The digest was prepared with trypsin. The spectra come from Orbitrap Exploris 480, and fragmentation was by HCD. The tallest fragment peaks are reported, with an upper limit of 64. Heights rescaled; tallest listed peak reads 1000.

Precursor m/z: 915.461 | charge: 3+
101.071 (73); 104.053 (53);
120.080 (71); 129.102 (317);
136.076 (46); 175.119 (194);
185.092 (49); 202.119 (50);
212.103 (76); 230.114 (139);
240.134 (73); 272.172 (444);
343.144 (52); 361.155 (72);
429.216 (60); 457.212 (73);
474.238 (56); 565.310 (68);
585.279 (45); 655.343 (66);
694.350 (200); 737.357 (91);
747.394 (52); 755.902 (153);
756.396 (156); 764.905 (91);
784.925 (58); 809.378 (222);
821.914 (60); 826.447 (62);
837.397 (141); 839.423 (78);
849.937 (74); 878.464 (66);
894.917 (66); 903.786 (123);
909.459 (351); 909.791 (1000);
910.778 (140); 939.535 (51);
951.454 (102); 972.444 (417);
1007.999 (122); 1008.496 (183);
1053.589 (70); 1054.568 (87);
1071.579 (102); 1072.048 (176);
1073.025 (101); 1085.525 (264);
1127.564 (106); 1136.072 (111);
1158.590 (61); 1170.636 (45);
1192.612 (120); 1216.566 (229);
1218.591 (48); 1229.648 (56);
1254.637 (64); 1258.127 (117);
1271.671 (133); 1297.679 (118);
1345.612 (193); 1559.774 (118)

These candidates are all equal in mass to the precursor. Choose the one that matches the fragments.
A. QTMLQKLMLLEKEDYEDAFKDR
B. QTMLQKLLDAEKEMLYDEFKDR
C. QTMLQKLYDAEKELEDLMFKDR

It's B: QTMLQKLLDAEKEMLYDEFKDR. Looking at matched b and y ions, we get 11 for A, 23 for B and 11 for C.

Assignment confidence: 99%
Matched peaks:
  101.07 a1
  104.05 M immonium
  120.08 F immonium
  136.08 Y immonium
  175.12 y1
  202.12 a2
  212.10 b2-H2O
  230.11 b2
  343.14 b3-H2O
  361.16 b3
  457.21 b4-NH3
  474.24 b4
  565.31 y4
  694.35 y5
  737.36 y11++
  755.90 b13-H2O++
  756.40 b13-NH3++
  764.91 b13++
  809.38 y6
  821.91 b14-NH3++
  826.45 b7-NH3
  837.40 y13++
  878.46 b15-NH3++
  894.92 y14++
  909.46 prec-H2O+++
  909.79 prec-NH3+++
  939.54 b8-NH3
  951.45 y15++
  972.44 y7
  1008.00 y16++
  1008.50 y16++ M+1
  1053.59 b9-H2O
  1054.57 b9-NH3
  1071.58 b9
  1072.05 y17++
  1085.53 y8
  1127.56 y18-NH3++
  1136.07 y18++
  1192.61 y19++
  1216.57 y9
  1254.64 b11-NH3
  1258.13 y20++
  1271.67 b11
  1345.61 y10